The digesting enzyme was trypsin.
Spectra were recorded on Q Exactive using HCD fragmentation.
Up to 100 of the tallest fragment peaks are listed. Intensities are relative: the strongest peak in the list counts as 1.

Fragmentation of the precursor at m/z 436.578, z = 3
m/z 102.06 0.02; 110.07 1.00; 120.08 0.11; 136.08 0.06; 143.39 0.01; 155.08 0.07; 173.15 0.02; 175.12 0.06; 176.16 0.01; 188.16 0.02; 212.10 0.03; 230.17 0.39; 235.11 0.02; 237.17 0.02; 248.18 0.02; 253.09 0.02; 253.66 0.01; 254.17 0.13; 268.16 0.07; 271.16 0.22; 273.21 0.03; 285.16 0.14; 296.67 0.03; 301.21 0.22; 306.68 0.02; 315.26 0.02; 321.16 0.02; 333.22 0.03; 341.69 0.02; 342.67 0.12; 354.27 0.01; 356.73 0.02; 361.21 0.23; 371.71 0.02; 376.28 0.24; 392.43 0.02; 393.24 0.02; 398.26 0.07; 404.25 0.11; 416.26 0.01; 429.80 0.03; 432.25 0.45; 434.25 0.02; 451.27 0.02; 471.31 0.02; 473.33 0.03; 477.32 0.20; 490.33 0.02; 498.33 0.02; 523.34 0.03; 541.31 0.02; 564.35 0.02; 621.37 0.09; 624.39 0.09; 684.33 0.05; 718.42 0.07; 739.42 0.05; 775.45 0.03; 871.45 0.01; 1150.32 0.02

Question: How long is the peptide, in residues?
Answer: Number of residues: 7.

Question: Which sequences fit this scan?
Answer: [+229.1629]-MAHDFTK[+229.1629] 0.99

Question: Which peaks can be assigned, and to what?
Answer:
y1	376.28
y2	477.32
y3	624.39
y4	739.42
b1	361.21
b2	432.25
b3^2	285.16
b4	684.33
b4^2	342.67
a1	333.22
a2	404.25
a3	541.31
internal HD	253.09
imm(H)	110.07
imm(F)	120.08
whole tag	230.17

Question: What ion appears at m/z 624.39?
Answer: Assignment for m/z 624.39: y3, i.e. the last 3 residues (FTK), charge 1+.

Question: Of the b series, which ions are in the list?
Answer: b1, b2, b3 and b4.

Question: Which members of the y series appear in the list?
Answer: y1, y2, y3 and y4.

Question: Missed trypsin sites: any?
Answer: Count: 0.